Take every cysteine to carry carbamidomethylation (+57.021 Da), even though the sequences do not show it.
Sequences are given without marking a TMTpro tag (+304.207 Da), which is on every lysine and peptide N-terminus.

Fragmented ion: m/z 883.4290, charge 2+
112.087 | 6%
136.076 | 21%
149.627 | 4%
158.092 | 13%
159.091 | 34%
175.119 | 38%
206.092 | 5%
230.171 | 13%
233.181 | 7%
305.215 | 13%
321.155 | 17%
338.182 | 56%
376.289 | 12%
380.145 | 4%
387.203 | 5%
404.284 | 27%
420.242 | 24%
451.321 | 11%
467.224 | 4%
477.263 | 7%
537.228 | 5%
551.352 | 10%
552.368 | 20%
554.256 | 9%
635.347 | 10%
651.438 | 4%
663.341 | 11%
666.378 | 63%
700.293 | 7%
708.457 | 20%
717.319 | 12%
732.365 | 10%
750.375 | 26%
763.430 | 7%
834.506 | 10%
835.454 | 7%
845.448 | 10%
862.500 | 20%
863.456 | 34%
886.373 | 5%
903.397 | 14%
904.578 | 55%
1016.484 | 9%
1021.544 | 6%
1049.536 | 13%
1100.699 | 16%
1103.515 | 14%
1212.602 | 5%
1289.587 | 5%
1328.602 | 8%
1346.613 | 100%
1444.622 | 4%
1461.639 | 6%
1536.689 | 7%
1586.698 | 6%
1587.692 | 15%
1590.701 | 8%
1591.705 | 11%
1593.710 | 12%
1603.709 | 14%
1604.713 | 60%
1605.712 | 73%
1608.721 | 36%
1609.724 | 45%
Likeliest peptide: DGWSLWYSEYR - firm, 99%
Precursor mass error: +0.1 ppm
Backbone bonds with an ion: 10 of 10
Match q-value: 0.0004
From protein: Elongation factor 1-gamma (EEF1G, P26641)
Position in protein: 317-327
Species: Homo sapiens
Measured neutral mass: 1764.843 Da
Fragment assignments: 175.119 is y1; 338.182 is y2; 467.224 is y3; 554.256 is y4; 717.319 is y5; 903.397 is y6; 1016.484 is y7; 1103.515 is y8; 1289.587 is y9; 1346.613 is y10; 420.242 is b1; 477.263 is b2; 663.341 is b3; 750.375 is b4; 863.456 is b5; 1049.536 is b6; 1212.602 is b7; 158.092 is y1-NH3; 321.155 is y2-NH3; 537.228 is y4-NH3; 700.293 is y5-NH3; 886.373 is y6-NH3; 1328.602 is y10-H2O; 732.365 is b4-H2O; 845.448 is b5-H2O; 635.347 is a3; 1021.544 is a6; 380.145 is int YSE; 387.203 is int WSL; 112.087 is R-NH3 immonium; 136.076 is Y immonium; 159.091 is W immonium; 305.215 is whole tag
Likely co-fragmented peptide: VFDPVPVGVTK/2 at m/z 883.54, with 451.321 is y1; 551.352 is b2; 552.368 is y2; 651.438 is y3; 666.378 is b3; 708.457 is y4; 763.430 is b4; 862.500 is b5; 904.578 is y6; 1100.699 is y8

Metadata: Organism: Homo sapiens. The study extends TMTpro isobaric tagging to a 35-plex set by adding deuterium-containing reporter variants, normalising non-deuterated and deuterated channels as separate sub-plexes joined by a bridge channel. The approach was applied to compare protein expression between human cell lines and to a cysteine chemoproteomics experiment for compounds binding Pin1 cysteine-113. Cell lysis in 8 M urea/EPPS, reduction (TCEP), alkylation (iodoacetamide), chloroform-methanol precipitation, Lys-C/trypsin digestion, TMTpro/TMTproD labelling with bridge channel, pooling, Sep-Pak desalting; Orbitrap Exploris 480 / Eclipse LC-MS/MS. Experimental condition: material: cells. Protein digestion was performed with trypsin. MS/MS fragmentation: HCD.